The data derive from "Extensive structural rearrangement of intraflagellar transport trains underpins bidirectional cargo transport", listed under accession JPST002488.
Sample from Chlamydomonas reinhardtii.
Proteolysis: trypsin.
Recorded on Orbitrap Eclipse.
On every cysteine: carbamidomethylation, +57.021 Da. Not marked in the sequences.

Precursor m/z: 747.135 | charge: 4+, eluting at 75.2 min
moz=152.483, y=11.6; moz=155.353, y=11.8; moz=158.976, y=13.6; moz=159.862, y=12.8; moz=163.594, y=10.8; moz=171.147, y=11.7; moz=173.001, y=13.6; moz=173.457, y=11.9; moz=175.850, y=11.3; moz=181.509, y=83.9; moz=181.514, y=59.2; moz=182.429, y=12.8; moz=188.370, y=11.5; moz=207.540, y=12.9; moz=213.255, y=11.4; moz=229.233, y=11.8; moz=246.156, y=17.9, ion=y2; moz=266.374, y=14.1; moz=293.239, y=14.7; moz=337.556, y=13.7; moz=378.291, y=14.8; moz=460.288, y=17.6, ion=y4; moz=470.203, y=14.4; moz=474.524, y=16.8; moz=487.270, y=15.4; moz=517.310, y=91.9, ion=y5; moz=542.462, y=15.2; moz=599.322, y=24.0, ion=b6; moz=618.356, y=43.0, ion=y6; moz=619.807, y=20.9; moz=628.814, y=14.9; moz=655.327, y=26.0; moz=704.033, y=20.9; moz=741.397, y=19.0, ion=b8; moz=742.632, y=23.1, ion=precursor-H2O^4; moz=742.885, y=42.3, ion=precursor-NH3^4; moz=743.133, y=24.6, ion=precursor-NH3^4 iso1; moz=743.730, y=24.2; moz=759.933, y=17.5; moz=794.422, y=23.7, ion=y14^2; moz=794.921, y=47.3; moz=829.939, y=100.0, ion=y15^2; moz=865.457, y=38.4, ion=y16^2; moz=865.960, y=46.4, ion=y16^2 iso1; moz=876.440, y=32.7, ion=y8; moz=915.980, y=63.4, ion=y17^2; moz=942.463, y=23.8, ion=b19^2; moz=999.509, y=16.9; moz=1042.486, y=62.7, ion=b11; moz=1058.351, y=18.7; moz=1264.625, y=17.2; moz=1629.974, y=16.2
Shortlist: {"MPTGLVAAGEDLTAAAERELLEETGITAR": "90%"}
Modifications: none
Bond coverage: 13 of 28
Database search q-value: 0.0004
Source protein: Nudix hydrolase domain-containing protein (CHLRE_08g367800v5, A0A2K3DGZ0)
Protein's organism: Chlamydomonas reinhardtii
Neutral mass: 2984.511 Da
Order not shown by the fragments: M1-V6, G9-D11, A16-E19, I26-T27, A28-R29